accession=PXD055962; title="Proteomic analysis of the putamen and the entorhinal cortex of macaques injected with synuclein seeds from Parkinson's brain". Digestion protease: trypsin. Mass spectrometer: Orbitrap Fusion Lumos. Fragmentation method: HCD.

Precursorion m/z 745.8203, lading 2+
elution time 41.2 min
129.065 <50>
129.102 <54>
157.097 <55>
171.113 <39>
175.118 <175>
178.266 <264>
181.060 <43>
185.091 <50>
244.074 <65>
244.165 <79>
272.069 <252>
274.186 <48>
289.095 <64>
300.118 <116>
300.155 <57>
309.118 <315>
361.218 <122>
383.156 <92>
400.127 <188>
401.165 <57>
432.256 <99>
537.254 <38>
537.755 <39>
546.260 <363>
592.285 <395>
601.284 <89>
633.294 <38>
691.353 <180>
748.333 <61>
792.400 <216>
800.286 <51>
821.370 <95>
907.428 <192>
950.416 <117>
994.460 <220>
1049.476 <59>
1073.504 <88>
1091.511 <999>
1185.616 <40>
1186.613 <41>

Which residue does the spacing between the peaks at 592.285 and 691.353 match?
The distance between the peaks is 99.068, which fits the residue mass of valine (V), 99.068.

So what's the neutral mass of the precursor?
(m/z − 1.00728) × 2 = 1489.626 Da.

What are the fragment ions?
175.12 (y1 +R) | 274.19 (y2 +V) | 361.22 (y3 +S) | 432.26 (y4 +A) | 592.29 (y5 +C(cam)) | 691.35 (y6 +V) | 792.40 (y7 +T) | 907.43 (y8 +D) | 994.46 (y9 +S) | 1091.51 (y10 +P) | 546.26 (y10²⁺) | 272.07 (b2 +(pyro)-QC(cam)) | 400.13 (b3 +Q) | 800.29 (b7) | 1073.50 (y10-H2O) | 537.25 (y10-H2O²⁺) | 601.28 (y11-H2O²⁺) | 244.07 (a2) | 157.10 (PS-CO internal) | 185.09 (PS internal) | 289.10 (C(cam)Q internal) | 300.12 (PSD internal) | 401.17 (PSDT internal) | 537.76 (y10-H2O²⁺ iso1)

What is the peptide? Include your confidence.
(pyro)-QC(cam)QPSDTVC(cam)ASVR
Estimated confidence: confident
Next best: none found

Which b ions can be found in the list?
b2, b3 and b7.

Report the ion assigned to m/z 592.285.
mz=592.285; ion=y5; description=the last 5 residues (CASVR), charge 1+

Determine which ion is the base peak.
The peak at m/z 1091.511 is assigned to y10, which represents the last 10 residues (PSDTVCASVR), charge 1+.

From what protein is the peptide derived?
Lymphocyte antigen 6H (LY6H, A0A2I3LZX1, Papio anubis), residues 65 to 77.